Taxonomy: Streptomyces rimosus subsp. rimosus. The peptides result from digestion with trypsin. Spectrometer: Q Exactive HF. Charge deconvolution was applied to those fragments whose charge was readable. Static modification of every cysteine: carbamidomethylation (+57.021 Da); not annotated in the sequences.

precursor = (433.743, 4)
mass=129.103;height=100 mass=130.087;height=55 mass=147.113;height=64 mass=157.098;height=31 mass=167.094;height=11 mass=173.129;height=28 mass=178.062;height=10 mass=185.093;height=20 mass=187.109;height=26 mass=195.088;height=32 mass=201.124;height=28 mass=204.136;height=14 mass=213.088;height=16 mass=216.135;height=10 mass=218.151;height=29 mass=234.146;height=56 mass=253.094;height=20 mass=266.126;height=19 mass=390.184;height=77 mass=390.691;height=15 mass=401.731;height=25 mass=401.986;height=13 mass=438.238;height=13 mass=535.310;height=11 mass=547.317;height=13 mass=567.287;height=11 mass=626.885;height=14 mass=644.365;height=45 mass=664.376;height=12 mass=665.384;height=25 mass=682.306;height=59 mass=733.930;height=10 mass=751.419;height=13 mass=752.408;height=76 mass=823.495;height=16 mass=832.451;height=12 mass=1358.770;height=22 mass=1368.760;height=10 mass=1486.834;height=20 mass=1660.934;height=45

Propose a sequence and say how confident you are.
AGHDVVRPQKPDTIAK
ID confidence: confident, 99%

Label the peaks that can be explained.
147.113	y1+
218.151	y2+
547.317	y5+
644.365	y6+
626.885	y11++
733.930	y13++
535.310	y14+++
401.731	y14++++
1660.934	y15+
266.126	b3+
832.451	b8+
129.103	y1-H2O+
130.087	y1-NH3+
201.124	y2-NH3+
401.986	y14++++ isotope